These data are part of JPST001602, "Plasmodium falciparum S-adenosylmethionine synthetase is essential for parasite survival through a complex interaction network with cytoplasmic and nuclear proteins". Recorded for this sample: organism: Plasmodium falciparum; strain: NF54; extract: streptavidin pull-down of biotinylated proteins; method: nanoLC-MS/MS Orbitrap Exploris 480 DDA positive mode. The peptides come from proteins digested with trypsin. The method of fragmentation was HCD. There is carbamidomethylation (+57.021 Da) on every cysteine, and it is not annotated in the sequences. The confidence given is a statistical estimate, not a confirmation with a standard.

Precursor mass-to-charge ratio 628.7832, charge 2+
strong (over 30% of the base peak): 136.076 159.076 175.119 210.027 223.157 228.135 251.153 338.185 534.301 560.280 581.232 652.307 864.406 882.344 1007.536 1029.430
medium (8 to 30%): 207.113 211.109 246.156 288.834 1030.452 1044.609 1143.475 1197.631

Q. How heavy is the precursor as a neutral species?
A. In daltons, 1255.552, from (m/z − 1.00728) × 2.

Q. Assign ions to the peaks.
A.
- y1, 175.119
- y2, 338.185
- y5, 652.307
- y8, 1029.430
- y9, 1143.475
- b2, 228.135
- b2-NH3, 211.109
- Imm-Y, 136.076

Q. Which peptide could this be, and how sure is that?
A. LNFDDNAEYR
Probability correct: 0.99
Other candidates: -

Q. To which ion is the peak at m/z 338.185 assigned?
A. m/z 338.185 is due to y2, that is, the last 2 residues (YR), charge 1+.

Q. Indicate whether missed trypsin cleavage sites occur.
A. Missed sites: 0.

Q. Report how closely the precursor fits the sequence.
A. The deviation from the calculated m/z of 628.7807 is +3.9 ppm.